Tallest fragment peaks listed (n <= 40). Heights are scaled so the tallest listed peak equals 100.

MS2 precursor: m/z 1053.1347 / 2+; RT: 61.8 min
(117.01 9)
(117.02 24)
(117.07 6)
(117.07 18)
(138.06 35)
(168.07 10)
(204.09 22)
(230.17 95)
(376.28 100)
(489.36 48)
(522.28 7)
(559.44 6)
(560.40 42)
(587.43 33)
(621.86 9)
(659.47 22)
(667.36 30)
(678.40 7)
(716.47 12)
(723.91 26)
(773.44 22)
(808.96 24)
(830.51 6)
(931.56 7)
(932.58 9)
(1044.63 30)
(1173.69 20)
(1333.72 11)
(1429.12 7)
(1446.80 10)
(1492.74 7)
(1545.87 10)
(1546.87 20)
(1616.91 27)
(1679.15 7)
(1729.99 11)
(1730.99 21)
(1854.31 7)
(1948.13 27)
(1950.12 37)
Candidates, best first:
* [+229.1629]-K[+229.1629]ENTLEC[+57.0215]IVAIK[+229.1629], probability 99%
Modifications: a TMT 6/10/11-plex tag on the N-terminus, a TMT 6/10/11-plex tag on K1, carbamidomethylation on C7 and a TMT 6/10/11-plex tag on K12
Precursor error: +0.7 ppm
Bonds covered: 10 of 11
Precursor neutral mass: 2104.255 Da
Peak identities:
- 376.28: y(1)
- 489.36: y(2)
- 560.40: y(3)
- 659.47: y(4)
- 932.58: y(6)
- 587.43: b(1)
- 716.47: b(2)
- 830.51: b(3)
- 931.56: b(4)
- 1173.69: b(6)
- 1333.72: b(7)
- 667.36: b(7)^2+
- 1446.80: b(8)
- 723.91: b(8)^2+
- 1545.87: b(9)
- 773.44: b(9)^2+
- 1616.91: b(10)
- 808.96: b(10)^2+
- 1729.99: b(11)
- 559.44: a(1)
- 230.17: intact tag
- 1730.99: b(11) M+1

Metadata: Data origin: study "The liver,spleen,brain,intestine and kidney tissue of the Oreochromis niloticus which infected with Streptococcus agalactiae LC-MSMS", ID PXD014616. Taxon: Oreochromis niloticus niloticus. The sample: fraction: 5. Cleavage enzyme: trypsin. The mass spectrometer used was Q Exactive, with HCD as the fragmentation method.